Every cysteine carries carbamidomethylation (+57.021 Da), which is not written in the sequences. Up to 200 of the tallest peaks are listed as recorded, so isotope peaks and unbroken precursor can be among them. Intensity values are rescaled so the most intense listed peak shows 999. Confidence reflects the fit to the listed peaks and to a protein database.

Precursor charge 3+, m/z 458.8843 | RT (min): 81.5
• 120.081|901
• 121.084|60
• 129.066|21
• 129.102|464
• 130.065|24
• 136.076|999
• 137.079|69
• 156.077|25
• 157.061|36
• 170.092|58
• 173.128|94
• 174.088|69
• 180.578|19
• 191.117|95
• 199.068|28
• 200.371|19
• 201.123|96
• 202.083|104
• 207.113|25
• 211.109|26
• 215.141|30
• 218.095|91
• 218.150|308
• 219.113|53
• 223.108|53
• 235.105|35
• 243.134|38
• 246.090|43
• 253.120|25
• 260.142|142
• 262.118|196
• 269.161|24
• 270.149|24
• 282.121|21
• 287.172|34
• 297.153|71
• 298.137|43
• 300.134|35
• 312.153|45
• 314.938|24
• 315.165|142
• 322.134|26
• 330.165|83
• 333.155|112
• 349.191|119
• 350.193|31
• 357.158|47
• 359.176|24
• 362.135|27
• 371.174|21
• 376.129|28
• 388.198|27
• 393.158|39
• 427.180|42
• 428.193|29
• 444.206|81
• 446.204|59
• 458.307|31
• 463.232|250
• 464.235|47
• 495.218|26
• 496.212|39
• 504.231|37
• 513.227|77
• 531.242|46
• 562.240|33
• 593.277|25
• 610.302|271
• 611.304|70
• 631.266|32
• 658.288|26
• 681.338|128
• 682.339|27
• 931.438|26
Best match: NSLESYAFNMKA - 0.99
Elemental formula: C60H91N15O20S | Mass error: +1.8 ppm | Share of listed intensity explained: 78% | Bond coverage: 9 of 11 | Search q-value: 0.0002 | From protein: Heat shock cognate 71 kDa protein (HSPA8, P11142) | Taxon: Homo sapiens | Neutral mass: 1373.631 Da | Cleavage: one end was not made by the enzyme
Marked peaks:
- imm. Y, 136.08
- imm. F, 120.08
- y2, 218.15
- y5, 610.30
- y4, 463.23
- int. FN, 262.12
- int. MK, 260.14
- b3, 315.17
- y6, 681.34
- y3, 349.19
- int. AFN, 333.16
- b2, 202.08
- y2-NH3, 201.12
- int. AF-CO, 191.12
- int. NM-CO, 218.10
- int. SLE, 330.17
- b4, 444.21
- b5-H2O, 513.23
- b3-H2O, 297.15
- y5+i, 611.30
- a2, 174.09
- imm. Y+i, 137.08
- imm. F+i, 121.08
- y4-NH3, 446.20
- int. AF, 219.11
- y4+i, 464.24
- b5, 531.24
- int. SLE-H2O, 312.15
- int. NM, 246.09
- b3-NH3, 298.14
- b4-NH3, 427.18
- int. FNM, 393.16
- int. LE, 243.13
- int. YA, 235.11
- a3, 287.17
- y3+i, 350.19
- y6+i, 682.34
- y8, 931.44
- y5-NH3, 593.28
- int. YA-CO, 207.11

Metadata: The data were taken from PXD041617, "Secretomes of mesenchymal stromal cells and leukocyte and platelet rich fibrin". This sample is of Homo sapiens origin. Sample details: material: L-PRF conditioned medium; extract: conditioned medium, 3 kDa ultrafiltration. For digestion, trypsin was used. The measurements used LTQ Orbitrap Elite as the mass spectrometer and HCD for fragmentation.